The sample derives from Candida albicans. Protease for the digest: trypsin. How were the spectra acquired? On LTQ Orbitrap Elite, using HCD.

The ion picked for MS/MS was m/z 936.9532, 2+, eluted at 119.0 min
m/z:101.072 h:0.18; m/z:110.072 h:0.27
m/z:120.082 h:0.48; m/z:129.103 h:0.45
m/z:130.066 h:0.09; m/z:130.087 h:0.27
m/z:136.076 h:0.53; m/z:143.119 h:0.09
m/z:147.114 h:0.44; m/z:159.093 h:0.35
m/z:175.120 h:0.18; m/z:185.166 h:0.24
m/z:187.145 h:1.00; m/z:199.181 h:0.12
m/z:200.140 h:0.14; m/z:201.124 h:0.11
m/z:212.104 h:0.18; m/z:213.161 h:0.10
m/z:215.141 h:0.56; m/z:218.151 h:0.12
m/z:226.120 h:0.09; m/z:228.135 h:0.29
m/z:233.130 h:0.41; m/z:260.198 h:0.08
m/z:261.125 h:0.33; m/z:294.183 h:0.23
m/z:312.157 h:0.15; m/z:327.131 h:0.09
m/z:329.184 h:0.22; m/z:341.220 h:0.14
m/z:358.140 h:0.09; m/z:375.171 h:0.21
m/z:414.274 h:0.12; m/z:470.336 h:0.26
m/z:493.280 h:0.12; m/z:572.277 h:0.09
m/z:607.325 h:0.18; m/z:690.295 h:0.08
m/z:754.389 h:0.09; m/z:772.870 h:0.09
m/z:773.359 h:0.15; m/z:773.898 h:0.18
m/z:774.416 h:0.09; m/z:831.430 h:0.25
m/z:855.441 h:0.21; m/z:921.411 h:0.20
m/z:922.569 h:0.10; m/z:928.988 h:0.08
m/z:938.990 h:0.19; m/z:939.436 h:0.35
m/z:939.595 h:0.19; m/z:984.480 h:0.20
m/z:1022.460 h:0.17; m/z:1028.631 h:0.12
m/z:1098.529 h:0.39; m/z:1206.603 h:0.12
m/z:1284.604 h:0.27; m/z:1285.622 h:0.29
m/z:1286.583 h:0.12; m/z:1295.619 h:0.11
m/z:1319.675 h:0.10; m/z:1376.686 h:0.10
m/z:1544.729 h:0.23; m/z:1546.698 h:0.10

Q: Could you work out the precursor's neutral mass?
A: Evaluating 2 × (m/z − 1.00728) gives 1871.892 Da.

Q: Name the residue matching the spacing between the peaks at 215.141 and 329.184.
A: It works out to 114.043, which fits asparagine (N) (residue mass 114.043).

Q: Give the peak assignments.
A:
* 147.114 = y1
* 218.151 = y2
* 493.280 = y4
* 607.325 = y5
* 754.389 = y6
* 855.441 = y7
* 984.480 = y8
* 1098.529 = y9
* 1284.604 = y10
* 1544.729 = y12
* 772.870 = y12^2
* 215.141 = b2
* 329.184 = b3
* 129.103 = y1-H2O
* 130.087 = y1-NH3
* 200.140 = y2-H2O
* 201.124 = y2-NH3
* 312.157 = b3-NH3
* 572.277 = b5-NH3
* 187.145 = a2
* 212.104 = NP internal
* 228.135 = LN internal
* 233.130 = PY-CO internal
* 261.125 = PY internal
* 375.171 = NPY internal
* 690.295 = PYWNE internal
* 101.072 = imm(Q)
* 120.082 = imm(F)
* 136.076 = imm(Y)
* 159.093 = imm(W)

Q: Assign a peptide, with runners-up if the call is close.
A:
* TLNPYWNETFNFQAK | 0.99

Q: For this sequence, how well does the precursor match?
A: We calculate m/z 936.9494, so the error is +4.1 ppm.

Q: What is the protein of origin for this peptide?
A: E3 ubiquitin-protein ligase (RSP5, Q59Y21), residues 58 to 72.

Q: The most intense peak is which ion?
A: That's a2 at m/z 187.145, in other words the first 2 residues (TL), charge 1+, minus CO.

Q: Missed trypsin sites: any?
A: None.